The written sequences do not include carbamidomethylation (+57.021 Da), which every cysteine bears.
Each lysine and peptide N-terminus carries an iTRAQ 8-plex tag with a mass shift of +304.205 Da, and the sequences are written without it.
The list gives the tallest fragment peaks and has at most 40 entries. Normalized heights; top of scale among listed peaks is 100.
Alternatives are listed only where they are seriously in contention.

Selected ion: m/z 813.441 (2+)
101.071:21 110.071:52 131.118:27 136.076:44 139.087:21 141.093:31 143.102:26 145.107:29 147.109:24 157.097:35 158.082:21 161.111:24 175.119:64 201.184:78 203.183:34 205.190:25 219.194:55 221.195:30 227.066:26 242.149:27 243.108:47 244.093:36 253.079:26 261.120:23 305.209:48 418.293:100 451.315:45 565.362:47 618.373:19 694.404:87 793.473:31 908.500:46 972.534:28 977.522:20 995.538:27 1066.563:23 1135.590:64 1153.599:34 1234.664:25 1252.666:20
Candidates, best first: {"LFEVDSASVLQN": "very high, 99%"}
Modifications: only the fixed ones
Elemental formula: C65[13C]7H116N17[15N]O24
Intensity explained: 47%
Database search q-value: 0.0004
Taxon: Phaeodactylum tricornutum
Precursor neutral mass: 1624.867 Da
Residues the ladder does not order: Q11-N12
Peak identities:
101.071  Imm-Q
243.108  y2-H2O
244.093  y2-NH3
261.120  y2
305.209  intact tag
418.293  b1
565.362  b2
694.404  b3
793.473  b4
908.500  b5
977.522  b6-H2O
995.538  b6
1066.563  b7
1135.590  b8-H2O
1153.599  b8
1234.664  b9-H2O
1252.666  b9

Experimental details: The origin of the sample is Phaeodactylum tricornutum. The sample: material: cells. Digestion protease: trypsin. Spectrometer: LTQ Orbitrap Velos.